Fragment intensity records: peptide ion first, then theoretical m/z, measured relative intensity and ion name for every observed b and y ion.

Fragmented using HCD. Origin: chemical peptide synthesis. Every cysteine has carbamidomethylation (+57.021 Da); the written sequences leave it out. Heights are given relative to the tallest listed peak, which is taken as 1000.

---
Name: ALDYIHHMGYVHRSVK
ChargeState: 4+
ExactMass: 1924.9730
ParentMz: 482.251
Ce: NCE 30
x: [147.113, 185.128, 300.155, 313.690, 333.213, 363.224, 405.213, 444.756, 450.900, 473.267, 488.594, 489.314, 538.787, 542.949, 581.291, 607.317, 618.986, 626.373, 675.846, 725.442, 732.388, 813.920, 871.433, 888.505, 945.526, 1076.567, 1213.626]
y: [92, 199, 46, 59, 14, 35, 35, 8, 196, 59, 121, 41, 141, 302, 1000, 505, 153, 222, 638, 88, 209, 75, 75, 31, 108, 99, 39]
ann: ["y1+", "b2+", "b3+", "y5++", "y3+", "y6++", "y10+++", "y7++", "y11+++", "y8++", "y12+++", "y4+", "y9++", "y13+++", "y14+++", "y10++", "y15+++", "y5+", "y11++", "y6+", "y12++", "y13++", "y14++", "y7+", "y8+", "y9+", "y10+"]

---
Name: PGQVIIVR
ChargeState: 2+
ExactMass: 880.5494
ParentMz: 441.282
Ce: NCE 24
x: [155.081, 175.119, 274.187, 283.140, 364.245, 382.208, 387.271, 500.355, 599.424, 727.482, 784.504]
y: [407, 448, 127, 849, 115, 419, 449, 900, 764, 502, 1000]
ann: ["b2+", "y1+", "y2+", "b3+", "y6++", "b4+", "y3+", "y4+", "y5+", "y6+", "y7+"]

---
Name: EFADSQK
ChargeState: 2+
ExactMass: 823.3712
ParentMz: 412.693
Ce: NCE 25
x: [147.113, 274.637, 275.171, 277.118, 348.172, 362.203, 477.230, 548.267, 695.336]
y: [189, 143, 38, 51, 63, 413, 649, 1000, 43]
ann: ["y1+", "y5++", "y2+", "b2+", "y6++", "y3+", "y4+", "y5+", "y6+"]

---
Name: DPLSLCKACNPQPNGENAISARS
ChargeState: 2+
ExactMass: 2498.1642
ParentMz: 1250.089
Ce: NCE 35
x: [213.087, 326.171, 333.188, 413.203, 420.220, 526.287, 533.304, 604.341, 718.384, 885.450, 904.448, 987.449, 1115.544]
y: [292, 332, 152, 604, 410, 131, 169, 112, 274, 120, 218, 112, 1000]
ann: ["b2+", "b3+", "y3+", "b4+", "y4+", "b5+", "y5+", "y6+", "y7+", "b8+", "y9+", "y18++", "y11+"]

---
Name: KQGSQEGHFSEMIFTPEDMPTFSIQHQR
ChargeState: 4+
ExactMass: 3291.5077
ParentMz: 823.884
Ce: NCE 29
x: [175.119, 303.178, 426.702, 440.236, 458.243, 529.252, 543.752, 557.294, 568.295, 608.273, 622.814, 673.793, 681.379, 715.337, 730.335, 768.411, 793.375, 803.870, 843.899, 852.396, 854.393, 915.480, 917.433, 997.453, 1113.580, 1359.647]
y: [519, 141, 212, 339, 174, 137, 162, 865, 396, 745, 236, 787, 204, 149, 698, 415, 896, 359, 402, 250, 629, 450, 492, 367, 1000, 222]
ann: ["y1+", "y2+", "b8++", "y3+", "y7++", "y13+++", "b10++", "y9++", "y4+", "b11++", "y10++", "b12++", "y5+", "b7+", "b13++", "y6+", "y13++", "b14++", "y14++", "b8+", "b15++", "y7+", "y15++", "b26+++", "y9+", "y11+"]

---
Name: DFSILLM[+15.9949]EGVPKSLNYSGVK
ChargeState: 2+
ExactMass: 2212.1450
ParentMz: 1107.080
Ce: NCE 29
x: [147.113, 246.181, 263.103, 303.203, 350.135, 390.235, 463.219, 553.298, 576.303, 667.341, 689.387, 762.890, 780.425, 819.432, 836.422, 867.457, 875.974, 932.516, 965.465, 976.032, 995.552, 1022.486, 1049.566, 1092.605, 1121.555, 1191.673, 1248.695, 1377.737, 1524.773, 1546.819, 1637.857, 1750.941]
y: [53, 18, 54, 61, 203, 69, 196, 46, 212, 82, 95, 81, 41, 128, 51, 131, 133, 50, 28, 61, 21, 76, 39, 1000, 69, 71, 266, 165, 164, 25, 108, 62]
ann: ["y1+", "y2+", "b2+", "y3+", "b3+", "y4+", "b4+", "y5+", "b5+", "y6+", "b6+", "y14++", "y7+", "y15++", "b7+", "y8+", "y16++", "y17++", "b8+", "y18++", "y9+", "b9+", "y19++", "y10+", "b10+", "y11+", "y12+", "y13+", "y14+", "b14+", "y15+", "y16+"]

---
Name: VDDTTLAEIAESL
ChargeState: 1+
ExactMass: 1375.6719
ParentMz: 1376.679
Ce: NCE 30
x: [219.134, 330.130, 431.177, 532.225, 645.309, 716.346, 845.389, 958.473]
y: [200, 365, 285, 369, 709, 611, 1000, 233]
ann: ["y2+", "b3+", "b4+", "b5+", "b6+", "b7+", "b8+", "b9+"]

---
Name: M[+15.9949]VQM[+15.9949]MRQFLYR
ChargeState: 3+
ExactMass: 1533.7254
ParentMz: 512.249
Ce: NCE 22
x: [175.119, 247.111, 299.671, 338.182, 375.170, 405.177, 441.751, 451.266, 469.206, 507.271, 522.205, 542.740, 580.789, 598.335, 644.818, 694.352, 726.393]
y: [12, 115, 7, 19, 29, 15, 55, 37, 12, 95, 14, 13, 171, 31, 1000, 151, 20]
ann: ["y1+", "b2+", "y4++", "y2+", "b3+", "b6++", "y6++", "y3+", "b7++", "y7++", "b4+", "b8++", "y8++", "y4+", "y9++", "y10++", "y5+"]

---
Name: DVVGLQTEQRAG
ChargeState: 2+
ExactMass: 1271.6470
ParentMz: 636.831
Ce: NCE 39
x: [147.076, 215.103, 303.178, 314.171, 371.193, 395.196, 431.236, 451.738, 484.277, 560.279, 612.335, 661.326, 789.385, 902.469, 959.490, 1058.559]
y: [27, 1000, 166, 141, 268, 6, 479, 5, 16, 214, 6, 575, 552, 166, 805, 205]
ann: ["y2+", "b2+", "y3+", "b3+", "b4+", "y7++", "y4+", "y8++", "b5+", "y5+", "b6+", "y6+", "y7+", "y8+", "y9+", "y10+"]

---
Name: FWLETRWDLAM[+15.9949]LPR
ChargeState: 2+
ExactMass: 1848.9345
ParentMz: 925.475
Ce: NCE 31
x: [175.119, 272.172, 334.155, 385.256, 447.239, 587.313, 637.837, 716.412, 831.439, 833.430, 851.940, 1017.519, 1134.537, 1318.658]
y: [161, 326, 337, 71, 58, 43, 658, 593, 50, 135, 289, 69, 1000, 77]
ann: ["y1+", "y2+", "b2+", "y3+", "b3+", "y9++", "y10++", "y6+", "y7+", "b6+", "y13++", "y8+", "b8+", "b10+"]

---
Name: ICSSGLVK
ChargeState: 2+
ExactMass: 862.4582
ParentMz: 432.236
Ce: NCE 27
x: [147.113, 246.181, 274.122, 361.154, 375.694, 416.287, 503.319, 505.208, 590.351, 618.292, 750.381]
y: [67, 54, 208, 6, 144, 17, 67, 44, 884, 16, 1000]
ann: ["y1+", "y2+", "b2+", "b3+", "y7++", "y4+", "y5+", "b5+", "y6+", "b6+", "y7+"]

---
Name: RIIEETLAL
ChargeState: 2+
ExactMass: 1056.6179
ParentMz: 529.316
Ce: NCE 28
x: [132.102, 203.139, 270.192, 316.223, 321.184, 371.708, 383.277, 417.271, 428.250, 463.769, 512.319, 641.362, 742.409, 855.493, 926.531]
y: [376, 559, 6, 19, 13, 141, 38, 5, 51, 31, 54, 155, 818, 1000, 502]
ann: ["y1+", "y2+", "b2+", "y3+", "b5++", "b6++", "b3+", "y4+", "b7++", "b8++", "b4+", "b5+", "b6+", "b7+", "b8+"]